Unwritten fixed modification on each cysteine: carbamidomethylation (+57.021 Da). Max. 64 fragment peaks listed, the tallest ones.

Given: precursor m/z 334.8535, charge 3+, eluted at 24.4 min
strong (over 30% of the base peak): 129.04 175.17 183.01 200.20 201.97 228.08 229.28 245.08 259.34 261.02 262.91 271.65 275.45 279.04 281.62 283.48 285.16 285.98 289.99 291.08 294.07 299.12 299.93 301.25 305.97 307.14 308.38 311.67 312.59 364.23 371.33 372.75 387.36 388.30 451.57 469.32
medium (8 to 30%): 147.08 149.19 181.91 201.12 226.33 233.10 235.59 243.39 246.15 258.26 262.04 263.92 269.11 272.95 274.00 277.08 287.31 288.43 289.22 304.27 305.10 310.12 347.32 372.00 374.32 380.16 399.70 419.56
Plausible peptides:
1. EENLELKK	60%
Interpreted peaks: {"y1+": 147.08, "y4++ or b2+": 259.34, "y2+": 275.45, "b5++": 308.38, "y6++": 372.75, "y3+": 388.30}

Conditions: The sample comes from Homo sapiens. Conditions of this sample: strain: 38HK (HPV38 E6/E7-transformed keratinocytes); material: nuclear protein extract; extract: tandem affinity purification (IgG then calmodulin). The digestion used trypsin. Acquired on LTQ Orbitrap Elite with CID. Fragment masses are of low resolution, good to about 0.5 m/z.